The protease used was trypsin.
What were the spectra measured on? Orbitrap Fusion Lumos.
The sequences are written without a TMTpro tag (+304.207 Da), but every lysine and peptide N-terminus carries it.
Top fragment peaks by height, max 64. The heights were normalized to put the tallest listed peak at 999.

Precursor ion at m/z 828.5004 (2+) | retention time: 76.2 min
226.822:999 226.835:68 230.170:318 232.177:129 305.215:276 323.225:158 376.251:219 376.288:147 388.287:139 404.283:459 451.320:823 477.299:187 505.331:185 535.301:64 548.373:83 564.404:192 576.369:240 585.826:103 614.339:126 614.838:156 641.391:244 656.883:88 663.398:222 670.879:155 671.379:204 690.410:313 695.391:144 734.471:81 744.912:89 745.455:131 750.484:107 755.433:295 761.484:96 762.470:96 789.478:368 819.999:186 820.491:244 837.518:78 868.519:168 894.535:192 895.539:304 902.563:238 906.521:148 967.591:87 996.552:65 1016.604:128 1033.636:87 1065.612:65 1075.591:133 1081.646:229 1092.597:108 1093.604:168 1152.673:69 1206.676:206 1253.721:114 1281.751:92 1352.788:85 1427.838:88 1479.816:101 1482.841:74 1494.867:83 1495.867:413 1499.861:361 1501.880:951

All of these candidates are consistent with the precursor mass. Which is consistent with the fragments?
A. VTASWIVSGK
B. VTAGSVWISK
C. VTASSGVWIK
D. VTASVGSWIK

D
Matched b and y ions stand at 5 for A, 5 for B, 9 for C and 12 for D.

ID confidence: 99%
Explained peaks: 451.320 y1, 564.404 y2, 750.484 y3, 837.518 y4, 894.535 y5, 404.283 b1, 505.331 b2, 576.369 b3, 663.398 b4, 762.470 b5, 906.521 b7, 1092.597 b8, 820.491 y4-NH3, 376.288 a1, 548.373 a3, 734.471 a5, 305.215 cleaved tag